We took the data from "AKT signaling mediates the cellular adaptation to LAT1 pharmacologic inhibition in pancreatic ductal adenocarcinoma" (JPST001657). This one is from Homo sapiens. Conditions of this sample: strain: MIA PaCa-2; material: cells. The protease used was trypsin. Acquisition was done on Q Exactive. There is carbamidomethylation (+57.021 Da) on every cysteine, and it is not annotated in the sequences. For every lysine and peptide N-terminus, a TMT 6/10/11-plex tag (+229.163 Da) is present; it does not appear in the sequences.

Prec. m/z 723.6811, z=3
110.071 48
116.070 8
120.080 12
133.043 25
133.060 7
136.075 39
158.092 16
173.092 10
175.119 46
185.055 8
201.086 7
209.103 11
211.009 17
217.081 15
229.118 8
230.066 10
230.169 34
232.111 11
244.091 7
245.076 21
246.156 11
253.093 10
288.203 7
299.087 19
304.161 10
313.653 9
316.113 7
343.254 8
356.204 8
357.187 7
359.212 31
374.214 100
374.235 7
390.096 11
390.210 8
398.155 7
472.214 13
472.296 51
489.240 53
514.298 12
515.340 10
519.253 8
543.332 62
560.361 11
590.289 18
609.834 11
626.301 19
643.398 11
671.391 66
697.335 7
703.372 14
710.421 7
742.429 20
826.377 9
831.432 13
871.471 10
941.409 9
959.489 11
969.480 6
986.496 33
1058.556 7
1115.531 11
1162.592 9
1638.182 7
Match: ELAQAEDELDEAHN(+0.98)QAR
Match probability: 0.99
Chemical formula: C86[13C]4H142N25[15N]O36; Calculated mass: 2168.0185 Da; Precursor mass error: +1.4 ppm; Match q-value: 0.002; Protein match: Coiled-coil domain-containing protein 102A (CCDC102A, Q96A19); Organism: Homo sapiens; Neutral mass: 2168.021 Da
Ions assigned:
y(1)+ 175.12
y(2)+ 246.16
y(3)+ 374.21
y(4)+ 489.24
y(5)+ 626.30
y(5)++ 313.65
y(6)+ 697.34
y(7)+ 826.38
y(8)+ 941.41
b(1)+ 359.21
b(2)+ 472.30
b(3)+ 543.33
b(4)+ 671.39
b(5)+ 742.43
b(6)+ 871.47
b(7)+ 986.50
b(8)+ 1115.53
y(1)-NH3+ 158.09
y(3)-H2O+ 356.20
y(3)-NH3+ 357.19
y(4)-NH3+ 472.21
a(3)+ 515.34
a(4)+ 643.40
internal AE-CO 173.09
internal AE 201.09
internal AH 209.10
internal ED-CO 217.08
internal LD 229.12
internal N(+0.98)Q 244.09
internal ED 245.08
internal HN(+0.98) 253.09
internal AED 316.11
imm(H) 110.07
tag ion 230.17